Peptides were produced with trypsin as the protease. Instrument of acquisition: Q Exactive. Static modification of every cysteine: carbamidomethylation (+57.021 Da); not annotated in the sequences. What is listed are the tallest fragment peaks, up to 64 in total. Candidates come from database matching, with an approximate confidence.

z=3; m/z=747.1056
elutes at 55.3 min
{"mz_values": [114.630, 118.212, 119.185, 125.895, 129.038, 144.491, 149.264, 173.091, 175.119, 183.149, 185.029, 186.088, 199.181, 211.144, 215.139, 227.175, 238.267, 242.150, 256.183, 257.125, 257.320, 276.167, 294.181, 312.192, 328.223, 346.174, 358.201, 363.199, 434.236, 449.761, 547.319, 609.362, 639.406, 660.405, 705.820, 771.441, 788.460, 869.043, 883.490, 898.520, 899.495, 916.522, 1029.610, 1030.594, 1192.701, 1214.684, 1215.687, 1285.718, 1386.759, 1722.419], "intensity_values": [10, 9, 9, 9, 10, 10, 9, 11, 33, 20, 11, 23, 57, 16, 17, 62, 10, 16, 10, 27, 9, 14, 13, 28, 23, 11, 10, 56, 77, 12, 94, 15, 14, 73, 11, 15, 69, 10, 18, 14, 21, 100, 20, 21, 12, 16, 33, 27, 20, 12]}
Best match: LLTPLTTLTAGQIQQLLASTR (prob. 99%)
PTMs: none | Elemental formula: C99H175N27O31 | Error: +0.1 ppm | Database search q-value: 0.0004
Ions assigned: internal TA at 173.091 | y1 at 175.119 | internal PL-CO at 183.149 | internal GQ at 186.088 | a2 at 199.181 | internal PL at 211.144 | internal LT at 215.139 | b2 at 227.175 | internal QI at 242.150 | internal QQ at 257.125 | y2 at 276.167 | internal LTP-H2O at 294.181 | internal LTP at 312.192 | b3 at 328.223 | y3-NH3 at 346.174 | y3 at 363.199 | y4 at 434.236 | y8-H2O^2 at 449.761 | y5 at 547.319 | b6 at 639.406 | y6 at 660.405 | y7-NH3 at 771.441 | y7 at 788.460 | y8-NH3 at 899.495 | y8 at 916.522 | y9 at 1029.610 | b12-H2O at 1192.701 | y11 at 1214.684 | y12 at 1285.718 | y13 at 1386.759